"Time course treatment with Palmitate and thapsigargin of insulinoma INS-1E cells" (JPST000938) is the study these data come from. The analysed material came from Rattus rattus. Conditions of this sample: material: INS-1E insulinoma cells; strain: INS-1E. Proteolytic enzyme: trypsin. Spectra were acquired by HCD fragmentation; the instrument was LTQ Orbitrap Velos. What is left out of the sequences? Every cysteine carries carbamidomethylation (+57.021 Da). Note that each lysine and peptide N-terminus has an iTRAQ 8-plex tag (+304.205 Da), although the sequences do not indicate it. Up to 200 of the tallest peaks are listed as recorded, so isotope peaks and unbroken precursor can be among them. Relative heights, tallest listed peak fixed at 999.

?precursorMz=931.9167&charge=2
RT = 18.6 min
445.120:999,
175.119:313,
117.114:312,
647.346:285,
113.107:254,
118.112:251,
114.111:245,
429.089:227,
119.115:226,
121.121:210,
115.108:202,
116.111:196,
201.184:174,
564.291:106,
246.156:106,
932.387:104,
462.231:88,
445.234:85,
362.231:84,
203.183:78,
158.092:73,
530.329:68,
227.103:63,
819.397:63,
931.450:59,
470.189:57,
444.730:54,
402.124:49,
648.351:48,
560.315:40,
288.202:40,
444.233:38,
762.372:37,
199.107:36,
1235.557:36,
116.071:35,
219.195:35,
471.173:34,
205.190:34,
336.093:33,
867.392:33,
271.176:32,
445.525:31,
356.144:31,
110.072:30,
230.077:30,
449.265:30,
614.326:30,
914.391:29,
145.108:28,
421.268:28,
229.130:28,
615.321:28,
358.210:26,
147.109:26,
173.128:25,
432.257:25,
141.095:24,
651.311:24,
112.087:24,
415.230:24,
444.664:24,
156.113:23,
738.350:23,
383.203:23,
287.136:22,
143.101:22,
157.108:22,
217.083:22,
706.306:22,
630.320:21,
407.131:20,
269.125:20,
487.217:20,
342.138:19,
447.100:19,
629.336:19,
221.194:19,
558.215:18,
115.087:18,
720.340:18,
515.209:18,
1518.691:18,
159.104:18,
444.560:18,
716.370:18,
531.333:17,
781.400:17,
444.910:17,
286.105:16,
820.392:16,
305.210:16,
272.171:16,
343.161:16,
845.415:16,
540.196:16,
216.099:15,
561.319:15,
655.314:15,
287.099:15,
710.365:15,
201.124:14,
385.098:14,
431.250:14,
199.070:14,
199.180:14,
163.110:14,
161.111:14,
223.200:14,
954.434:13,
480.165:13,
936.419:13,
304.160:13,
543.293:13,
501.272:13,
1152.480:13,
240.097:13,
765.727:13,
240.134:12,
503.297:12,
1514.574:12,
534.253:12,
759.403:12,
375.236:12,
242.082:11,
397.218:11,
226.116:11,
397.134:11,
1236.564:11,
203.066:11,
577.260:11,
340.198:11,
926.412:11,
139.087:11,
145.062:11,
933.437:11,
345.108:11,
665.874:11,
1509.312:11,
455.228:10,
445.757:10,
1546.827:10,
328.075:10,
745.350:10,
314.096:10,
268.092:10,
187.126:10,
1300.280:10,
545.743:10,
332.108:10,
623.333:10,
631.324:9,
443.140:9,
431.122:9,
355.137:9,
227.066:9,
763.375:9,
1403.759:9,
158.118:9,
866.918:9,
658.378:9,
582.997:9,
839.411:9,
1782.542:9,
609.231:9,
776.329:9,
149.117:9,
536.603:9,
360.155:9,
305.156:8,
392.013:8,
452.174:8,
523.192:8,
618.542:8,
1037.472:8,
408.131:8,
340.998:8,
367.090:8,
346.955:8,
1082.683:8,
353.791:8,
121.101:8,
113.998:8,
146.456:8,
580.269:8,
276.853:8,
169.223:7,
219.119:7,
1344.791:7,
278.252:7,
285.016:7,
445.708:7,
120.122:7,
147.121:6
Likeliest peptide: GSDSSESM[Oxidation]DSGAGSIR
Conf.: high
Formula: C64[13C]7H119N22[15N]O33S
Calculated monoisotopic mass: 1861.8267 Da
Precursor error: -4.2 ppm
Explained intensity: 45%
Bond coverage: 14 of 15
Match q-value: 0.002
Residues whose order the peaks leave open: none
Marked peaks:
imm R-NH3	112.087
reporter	113.107
reporter	114.111
reporter	115.108
reporter	116.111
reporter	117.114
reporter	118.112
reporter	119.115
reporter	120.122
reporter	121.121
y1-H2O	157.108
y1-NH3	158.092
y1	175.119
int. SGA	216.099
y2-NH3	271.176
y2	288.202
whole tag	305.210
y3-NH3	358.210
b1	362.231
y3	375.236
y4-NH3	415.230
a2	421.268
b2-H2O	431.250
y4	432.257
b2	449.265
y5	503.297
y6-NH3	543.293
y6	560.315
y6 isotope	561.319
b3	564.291
y7-H2O	629.336
y7-NH3	630.320
y7-NH3 isotope	631.324
y7	647.346
y7 isotope	648.351
a5	710.365
b5-H2O	720.340
b5	738.350
y8-NH3	745.350
y8	762.372
y8 isotope	763.375
a6	839.411
y9-CH4SO	845.415
b6	867.392
b7-H2O	936.419
b7	954.434
b8-CH4SO	1037.472
b9-CH4SO	1152.480
y13-CH4SO	1235.557
y13-CH4SO isotope	1236.564